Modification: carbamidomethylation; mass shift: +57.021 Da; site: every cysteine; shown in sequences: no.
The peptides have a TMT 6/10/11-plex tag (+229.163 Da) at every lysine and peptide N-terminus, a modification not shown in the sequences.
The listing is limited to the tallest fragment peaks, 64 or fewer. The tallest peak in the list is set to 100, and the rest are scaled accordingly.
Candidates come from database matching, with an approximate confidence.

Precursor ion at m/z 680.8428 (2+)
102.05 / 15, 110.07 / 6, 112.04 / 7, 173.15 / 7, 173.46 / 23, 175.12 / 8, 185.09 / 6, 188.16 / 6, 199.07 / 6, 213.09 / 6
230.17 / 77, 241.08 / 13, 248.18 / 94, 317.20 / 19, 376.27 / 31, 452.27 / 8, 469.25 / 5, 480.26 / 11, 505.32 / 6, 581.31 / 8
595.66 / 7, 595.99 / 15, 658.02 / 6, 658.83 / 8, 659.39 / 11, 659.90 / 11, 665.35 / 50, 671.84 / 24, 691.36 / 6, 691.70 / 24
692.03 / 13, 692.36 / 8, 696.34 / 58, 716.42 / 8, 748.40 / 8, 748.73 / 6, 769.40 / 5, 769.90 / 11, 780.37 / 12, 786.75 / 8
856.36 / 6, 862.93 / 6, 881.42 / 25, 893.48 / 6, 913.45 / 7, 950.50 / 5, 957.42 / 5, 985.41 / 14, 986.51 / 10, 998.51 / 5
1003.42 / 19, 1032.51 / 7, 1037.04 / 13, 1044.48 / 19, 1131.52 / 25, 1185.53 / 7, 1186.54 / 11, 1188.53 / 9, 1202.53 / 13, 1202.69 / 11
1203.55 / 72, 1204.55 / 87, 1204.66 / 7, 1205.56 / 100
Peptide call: SYTDCEK (prob. 99%)
Mods: only the fixed ones | Elemental formula: C52[13C]8H95N11[15N]2O20S | Error: -2.6 ppm | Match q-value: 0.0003 | Protein: DNA-directed RNA polymerase subunit beta (CTHT_0045510, G0S9E0) | Position in protein: 918-924 | Species: Chaetomium thermophilum | Precursor neutral mass: 1359.671 Da
Fragment ions: y1 +K (376.27), y2 +E (505.32), y3 +C (665.35), y4 +D (780.37), y5 +T (881.42), y6 +Y (1044.48), b1 +S (317.20), b2 +Y (480.26), b3 +T (581.31), b4 +D (696.34), b5 +C (856.36), b6 +E (985.41), a2 (452.27), a6 (957.42), prec-H2O++ (671.84), imm. E (102.05), whole tag (230.17)

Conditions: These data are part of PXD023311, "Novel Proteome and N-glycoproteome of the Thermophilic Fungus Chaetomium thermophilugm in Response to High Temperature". In terms of species, the sample is from Thermochaetoides thermophila. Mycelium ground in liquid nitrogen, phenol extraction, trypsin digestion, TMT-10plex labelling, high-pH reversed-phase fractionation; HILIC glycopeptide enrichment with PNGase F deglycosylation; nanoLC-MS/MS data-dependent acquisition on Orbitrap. Experimental condition: strain: CGMCC 3.17990; material: mycelium; medium: CCM medium; time: 3 days growth; temperature: 30, 50 and 55 °C mixed in one TMT set; fraction: 6. Digest: trypsin. MS/MS on Q Exactive Plus, fragmentation by HCD.